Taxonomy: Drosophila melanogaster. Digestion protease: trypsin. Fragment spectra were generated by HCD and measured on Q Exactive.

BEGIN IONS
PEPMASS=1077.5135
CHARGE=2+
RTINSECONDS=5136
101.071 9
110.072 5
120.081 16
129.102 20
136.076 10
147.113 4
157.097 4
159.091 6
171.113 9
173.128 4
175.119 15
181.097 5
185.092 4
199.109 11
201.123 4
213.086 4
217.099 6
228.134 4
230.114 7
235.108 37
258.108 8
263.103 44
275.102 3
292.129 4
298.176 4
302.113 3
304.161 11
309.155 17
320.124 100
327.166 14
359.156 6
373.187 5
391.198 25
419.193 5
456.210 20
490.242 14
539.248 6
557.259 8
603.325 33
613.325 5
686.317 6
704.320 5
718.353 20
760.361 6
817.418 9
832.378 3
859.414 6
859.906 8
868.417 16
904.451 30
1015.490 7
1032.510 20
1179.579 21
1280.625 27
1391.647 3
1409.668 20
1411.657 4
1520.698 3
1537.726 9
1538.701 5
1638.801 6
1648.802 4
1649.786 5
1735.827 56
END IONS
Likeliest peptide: N[+0.9840]FGVPTQETFQSVDLWER (probable, 95%)
Mods: deamidation on N1
Formula: C97H140N24O32
Precursor error: +2.7 ppm
Intensity explained: 88%
Backbone bonds with an ion: 15 of 17
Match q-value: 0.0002
Taxon: Drosophila melanogaster
Order taken from the database: N1-F2, P5-T6
Peaks accounted for: 101.071: immonium Q, 120.081: immonium F, 129.102: internal-GV-CO, 157.097: internal-GV, 159.091: immonium W, 171.113: internal-PT-CO, 175.119: y1, 181.097: internal-PT-H2O, 199.109: internal-PT, 230.114: internal-TQ, 235.108: a2, 258.108: internal-QE, 263.103: b2, 292.129: a3, 298.176: internal-VPT, 302.113: b3-H2O, 304.161: y2, 309.155: internal-PTQ-H2O, 320.124: b3, 327.166: internal-PTQ, 359.156: internal-TQE, 391.198: a4, 419.193: b4, 456.210: internal-PTQE, 490.242: y3, 557.259: internal-PTQET, 603.325: y4, 704.320: internal-PTQETF, 718.353: y5, 760.361: y12-H2O++, 817.418: y6, 859.414: y14-H2O++, 859.906: y14-NH3++, 868.417: y14++, 904.451: y7, 1015.490: y8-NH3, 1032.510: y8, 1179.579: y9, 1280.625: y10, 1391.647: y11-H2O, 1409.668: y11, 1520.698: y12-NH3, 1537.726: y12, 1735.827: y14